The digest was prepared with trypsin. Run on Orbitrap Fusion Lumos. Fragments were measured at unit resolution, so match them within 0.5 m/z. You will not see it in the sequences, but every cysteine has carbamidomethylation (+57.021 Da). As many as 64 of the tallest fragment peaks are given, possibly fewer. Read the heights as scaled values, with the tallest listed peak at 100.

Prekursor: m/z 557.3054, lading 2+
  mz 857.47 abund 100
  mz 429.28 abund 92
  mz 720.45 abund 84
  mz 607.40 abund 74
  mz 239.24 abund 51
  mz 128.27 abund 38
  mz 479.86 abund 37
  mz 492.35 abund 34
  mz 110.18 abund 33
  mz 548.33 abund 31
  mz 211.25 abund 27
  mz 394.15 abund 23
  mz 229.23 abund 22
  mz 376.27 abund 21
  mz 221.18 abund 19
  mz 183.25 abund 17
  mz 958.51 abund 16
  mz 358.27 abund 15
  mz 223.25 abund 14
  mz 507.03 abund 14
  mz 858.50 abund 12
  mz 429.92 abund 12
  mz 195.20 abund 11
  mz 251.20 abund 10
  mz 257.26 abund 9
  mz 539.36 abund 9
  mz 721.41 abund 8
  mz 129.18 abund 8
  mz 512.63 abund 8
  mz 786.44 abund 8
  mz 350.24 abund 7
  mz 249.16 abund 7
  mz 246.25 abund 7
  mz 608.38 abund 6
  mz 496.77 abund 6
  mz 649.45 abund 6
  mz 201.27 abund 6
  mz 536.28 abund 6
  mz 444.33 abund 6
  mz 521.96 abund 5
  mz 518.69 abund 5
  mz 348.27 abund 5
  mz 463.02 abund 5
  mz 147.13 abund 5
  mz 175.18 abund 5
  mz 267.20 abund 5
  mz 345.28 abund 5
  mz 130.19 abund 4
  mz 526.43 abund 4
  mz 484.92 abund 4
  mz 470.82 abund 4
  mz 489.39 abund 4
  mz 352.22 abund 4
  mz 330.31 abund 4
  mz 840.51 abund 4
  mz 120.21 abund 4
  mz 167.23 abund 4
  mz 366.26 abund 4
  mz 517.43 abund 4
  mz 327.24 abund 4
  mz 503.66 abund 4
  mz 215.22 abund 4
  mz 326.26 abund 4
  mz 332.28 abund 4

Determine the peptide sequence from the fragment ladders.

The precursor, m/z 557.3054 with charge state 2+, has neutral mass 1112.596 Da.

y ladder from the C-terminus, baseline water + proton = 19.018:
y2 246.25: +227.23 = possibly A + R, or K/Q + V, or L/I + N
y3 345.28: +99.03 = V
y4 492.35: +147.07 = F
y5 607.40: +115.05 = D
y6 720.45: +113.05 = L/I
y7 857.47: +137.02 = H
y8 958.51: +101.04 = T
From the end of the y ladder to the whole peptide (MH+): 155.09 = an open gap

b series, N-terminal end first, starting from the mass of a proton (1.007):
b2 257.26: +256.25 = possibly K/Q + K/Q
b3 394.15: +136.89 = H

These steps get as far as [155.09]THLDFV[227.23], leaving the gaps open. Leu and Ile weigh the same, so both are written L.

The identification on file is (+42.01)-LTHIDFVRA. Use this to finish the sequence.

(+42.01)-L weighs 155.095, for the gap of 155.09.
RA weighs 227.138, for the gap of 227.23.
Total: 1112.598 Da calculated, 1112.596 Da from the precursor.

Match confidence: 0.85
Peak identities:
y7: 857.47
y7++: 429.28
y6: 720.45
y5: 607.40
b2-H2O: 239.24
a1: 128.27
y8++: 479.86
y4: 492.35
imm(H): 110.18
p-H2O++: 548.33
b3: 394.15
a2: 229.23
b3-H2O: 376.27
y8: 958.51
y7 13C: 858.50
b2: 257.26
y6 13C: 721.41
y2: 246.25
y5 13C: 608.38
y3: 345.28
b4-H2O: 489.39
imm(F): 120.21
a3: 366.26
y3-H2O: 327.24